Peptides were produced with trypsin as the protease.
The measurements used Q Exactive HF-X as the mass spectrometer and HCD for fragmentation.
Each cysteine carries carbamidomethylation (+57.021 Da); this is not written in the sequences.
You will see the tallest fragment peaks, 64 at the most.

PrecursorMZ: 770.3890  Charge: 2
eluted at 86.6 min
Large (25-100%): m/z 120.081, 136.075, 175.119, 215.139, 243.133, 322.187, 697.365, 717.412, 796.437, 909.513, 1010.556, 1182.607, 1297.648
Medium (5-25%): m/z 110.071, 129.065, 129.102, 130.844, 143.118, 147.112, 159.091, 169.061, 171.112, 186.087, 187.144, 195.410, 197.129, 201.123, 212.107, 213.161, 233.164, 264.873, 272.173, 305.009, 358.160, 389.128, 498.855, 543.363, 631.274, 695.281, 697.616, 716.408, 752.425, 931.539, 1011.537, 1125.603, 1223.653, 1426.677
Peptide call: IQ(deam)DGDTLVFIDFR
P(correct): 99%
Competing matches: none
PTMs: deamidation on Q2 | Explained intensity: 60% | Bonds covered: 10 of 12 | Order not shown by the fragments: F9-D11
Assigned peaks:
ion	m/z
imm. F	120.081
y1	175.119
internal-LV	213.161
a2	215.139
b2	243.133
y2	322.187
b3	358.160
internal-DGDT	389.128
y5	697.365
y6	796.437
y7	909.513
y8	1010.556
y9	1125.603
y10	1182.607
y11	1297.648
y12	1426.677